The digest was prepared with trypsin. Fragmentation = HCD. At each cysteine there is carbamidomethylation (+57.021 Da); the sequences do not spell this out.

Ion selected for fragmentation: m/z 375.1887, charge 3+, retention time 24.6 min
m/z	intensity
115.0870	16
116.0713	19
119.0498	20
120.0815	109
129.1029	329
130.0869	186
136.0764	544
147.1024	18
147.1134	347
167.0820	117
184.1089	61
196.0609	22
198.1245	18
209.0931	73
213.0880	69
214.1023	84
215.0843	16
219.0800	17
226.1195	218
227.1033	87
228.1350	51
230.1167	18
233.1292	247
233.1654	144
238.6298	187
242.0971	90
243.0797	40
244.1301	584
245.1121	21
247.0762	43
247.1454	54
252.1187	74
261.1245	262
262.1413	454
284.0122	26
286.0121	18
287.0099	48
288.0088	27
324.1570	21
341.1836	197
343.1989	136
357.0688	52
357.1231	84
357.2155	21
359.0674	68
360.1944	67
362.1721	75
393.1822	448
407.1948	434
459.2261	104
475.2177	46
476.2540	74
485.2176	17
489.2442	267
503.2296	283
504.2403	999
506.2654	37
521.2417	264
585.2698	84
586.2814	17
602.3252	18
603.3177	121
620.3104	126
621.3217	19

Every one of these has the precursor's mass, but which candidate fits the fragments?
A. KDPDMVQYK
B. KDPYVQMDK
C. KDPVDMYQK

B = KDPYVQMDK.

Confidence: 99%
Peak identities:
| m/z | ion |
|---|---|
| 129.10 | y1-H2O |
| 130.09 | y1-NH3 |
| 136.08 | imm(Y) |
| 147.11 | y1 |
| 213.09 | internal-DP |
| 219.08 | internal-MD-CO |
| 226.12 | b2-H2O |
| 227.10 | b2-NH3 |
| 228.14 | internal-VQ |
| 244.13 | b2 |
| 245.11 | y2-NH3 |
| 247.08 | internal-MD |
| 252.12 | y4-H2O++ |
| 261.12 | y4++ |
| 262.14 | y2 |
| 324.16 | b3-NH3 |
| 341.18 | b3 |
| 360.19 | internal-PYV |
| 393.18 | y3 |
| 475.22 | internal-DPYV |
| 503.23 | y4-H2O |
| 521.24 | y4 |
| 603.32 | b5 |
| 620.31 | y5 |